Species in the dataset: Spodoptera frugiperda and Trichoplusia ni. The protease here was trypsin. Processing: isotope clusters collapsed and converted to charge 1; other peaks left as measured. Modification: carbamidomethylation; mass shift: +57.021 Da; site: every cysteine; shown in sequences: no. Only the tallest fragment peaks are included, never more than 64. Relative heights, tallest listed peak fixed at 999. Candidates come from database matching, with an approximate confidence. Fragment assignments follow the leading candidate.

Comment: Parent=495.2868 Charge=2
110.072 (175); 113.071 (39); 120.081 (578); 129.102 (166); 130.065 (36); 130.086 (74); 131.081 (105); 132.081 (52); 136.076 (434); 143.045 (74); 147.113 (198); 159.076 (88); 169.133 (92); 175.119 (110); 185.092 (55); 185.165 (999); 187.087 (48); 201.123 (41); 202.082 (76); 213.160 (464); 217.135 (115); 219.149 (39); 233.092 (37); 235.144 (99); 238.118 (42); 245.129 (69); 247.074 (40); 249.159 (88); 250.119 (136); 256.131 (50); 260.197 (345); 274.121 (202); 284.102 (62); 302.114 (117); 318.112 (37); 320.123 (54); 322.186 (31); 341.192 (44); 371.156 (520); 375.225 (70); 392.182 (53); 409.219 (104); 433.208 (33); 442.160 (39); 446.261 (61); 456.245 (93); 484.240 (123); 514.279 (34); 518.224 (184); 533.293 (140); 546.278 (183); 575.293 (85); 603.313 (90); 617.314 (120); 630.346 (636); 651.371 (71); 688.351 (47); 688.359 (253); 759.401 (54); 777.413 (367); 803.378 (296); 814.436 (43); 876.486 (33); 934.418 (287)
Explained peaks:
m/z 120.081: imm(F)
m/z 129.102: y1-H2O+
m/z 130.086: y1-NH3+
m/z 131.081: internal SA-CO
m/z 147.113: y1+
m/z 159.076: internal SA
m/z 185.092: internal PS
m/z 185.165: a2+
m/z 213.160: b2+
m/z 217.135: internal FP-CO
m/z 238.118: internal PSA-H2O
m/z 245.129: internal FP
m/z 256.131: internal PSA
m/z 260.197: y2+
m/z 371.156: internal PSAD
m/z 375.225: y3+
m/z 446.261: y4+
m/z 484.240: internal PSADI
m/z 533.293: y5+
m/z 630.346: y6+
m/z 759.401: y7-H2O+
m/z 777.413: y7+
m/z 876.486: y8+
Top hit: IVFPSADIK [near certain]
Theoretical neutral mass: 988.5593 Da | Cleavages seen: 8 of 8 | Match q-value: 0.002 | Peptide ends: one end was not made by the enzyme